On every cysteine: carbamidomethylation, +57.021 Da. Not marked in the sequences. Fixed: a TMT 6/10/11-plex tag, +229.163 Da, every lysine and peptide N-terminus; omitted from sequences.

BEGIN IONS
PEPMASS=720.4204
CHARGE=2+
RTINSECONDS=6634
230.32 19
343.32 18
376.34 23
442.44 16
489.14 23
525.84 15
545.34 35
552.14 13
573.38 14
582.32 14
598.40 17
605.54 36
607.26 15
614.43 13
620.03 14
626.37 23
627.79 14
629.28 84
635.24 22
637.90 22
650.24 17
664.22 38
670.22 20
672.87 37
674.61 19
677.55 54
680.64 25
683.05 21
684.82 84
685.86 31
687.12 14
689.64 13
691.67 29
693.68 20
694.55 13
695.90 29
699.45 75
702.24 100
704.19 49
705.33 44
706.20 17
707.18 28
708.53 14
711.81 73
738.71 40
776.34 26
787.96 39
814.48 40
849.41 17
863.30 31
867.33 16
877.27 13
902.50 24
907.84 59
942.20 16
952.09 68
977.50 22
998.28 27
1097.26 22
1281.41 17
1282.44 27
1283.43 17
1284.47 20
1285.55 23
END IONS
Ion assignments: 343.32 = b1, 376.34 = y1, 442.44 = b2, 545.34 = a3, 573.38 = b3, 702.24 = b4, 849.41 = b5, 867.33 = y5, 977.50 = b6, 998.28 = y6, 1097.26 = y7
First choice: LVMEFQSK
Est. probability: 99%
Modified residues: only the fixed ones; Calculated monoisotopic mass: 1438.8260 Da; Error: +0.2 ppm; Explained intensity: 16%; Cleavages seen: 7 of 7; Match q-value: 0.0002; Taxon: Homo sapiens; Measured neutral mass: 1438.826 Da; Stretches of unproven order: none

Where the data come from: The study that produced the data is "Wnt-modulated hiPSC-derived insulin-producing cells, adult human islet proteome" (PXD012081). The biological source of the sample is Homo sapiens. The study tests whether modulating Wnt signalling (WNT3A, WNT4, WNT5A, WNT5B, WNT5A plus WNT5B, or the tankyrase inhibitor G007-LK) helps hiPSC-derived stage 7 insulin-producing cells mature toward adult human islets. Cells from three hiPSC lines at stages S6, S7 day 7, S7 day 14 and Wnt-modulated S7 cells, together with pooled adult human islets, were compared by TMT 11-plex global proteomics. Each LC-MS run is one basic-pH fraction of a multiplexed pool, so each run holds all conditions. Conditions of this sample: run type: fraction series; material: hiPSC-derived pancreatic endocrine cells and adult pancreatic islets (mixed in TMT pool); extract: basic pH reversed-phase peptide fraction. Digestion enzyme: trypsin. The peptide ions were fragmented by CID; the mass spectrometer was Orbitrap Fusion. MS2 resolution: low (0.5 m/z tolerance).